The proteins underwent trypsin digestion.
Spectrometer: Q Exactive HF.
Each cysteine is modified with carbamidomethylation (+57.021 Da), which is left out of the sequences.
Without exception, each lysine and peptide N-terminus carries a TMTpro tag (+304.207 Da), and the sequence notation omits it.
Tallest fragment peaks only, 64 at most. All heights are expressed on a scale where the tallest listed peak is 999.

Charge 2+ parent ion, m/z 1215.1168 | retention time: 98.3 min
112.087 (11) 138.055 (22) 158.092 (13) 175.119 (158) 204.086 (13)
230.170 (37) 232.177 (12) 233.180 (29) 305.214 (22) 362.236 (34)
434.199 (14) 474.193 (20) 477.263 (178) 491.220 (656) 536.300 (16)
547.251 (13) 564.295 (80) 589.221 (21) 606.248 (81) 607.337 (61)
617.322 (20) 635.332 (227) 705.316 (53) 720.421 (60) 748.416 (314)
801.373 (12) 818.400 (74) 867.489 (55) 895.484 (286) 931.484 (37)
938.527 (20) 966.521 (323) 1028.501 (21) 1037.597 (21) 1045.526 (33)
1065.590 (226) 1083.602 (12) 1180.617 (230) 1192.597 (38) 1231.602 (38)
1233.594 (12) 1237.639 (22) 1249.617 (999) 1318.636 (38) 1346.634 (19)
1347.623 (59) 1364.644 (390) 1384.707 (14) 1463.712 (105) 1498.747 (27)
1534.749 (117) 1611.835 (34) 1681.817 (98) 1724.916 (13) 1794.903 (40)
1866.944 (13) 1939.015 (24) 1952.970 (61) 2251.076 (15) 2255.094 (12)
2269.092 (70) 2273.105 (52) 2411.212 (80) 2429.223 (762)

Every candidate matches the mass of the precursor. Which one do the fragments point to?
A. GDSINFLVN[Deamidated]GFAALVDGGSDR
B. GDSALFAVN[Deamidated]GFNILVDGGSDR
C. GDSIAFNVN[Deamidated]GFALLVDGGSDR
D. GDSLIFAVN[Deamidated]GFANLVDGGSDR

Candidate B: GDSALFAVN[Deamidated]GFNILVDGGSDR.

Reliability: 0.99
Fragment matches: 175.119 is y1, 434.199 is y4, 491.220 is y5, 606.248 is y6, 705.316 is y7, 818.400 is y8, 931.484 is y9, 1045.526 is y10, 1192.597 is y11, 1249.617 is y12, 1364.644 is y13, 1463.712 is y14, 1534.749 is y15, 1681.817 is y16, 1794.903 is y17, 1952.970 is y19, 362.236 is b1, 477.263 is b2, 564.295 is b3, 635.332 is b4, 748.416 is b5, 895.484 is b6, 966.521 is b7, 1065.590 is b8, 1180.617 is b9, 1237.639 is b10, 1384.707 is b11, 1498.747 is b12, 1611.835 is b13, 1724.916 is b14, 1939.015 is b16, 158.092 is y1-NH3, 474.193 is y5-NH3, 589.221 is y6-NH3, 801.373 is y8-NH3, 1028.501 is y10-NH3, 1231.602 is y12-H2O, 1346.634 is y13-H2O, 1347.623 is y13-NH3, 617.322 is b4-H2O, 536.300 is a3, 607.337 is a4, 720.421 is a5, 867.489 is a6, 938.527 is a7, 1037.597 is a8, 2429.223 is precursor, 112.087 is imm R-NH3, 305.214 is tag ion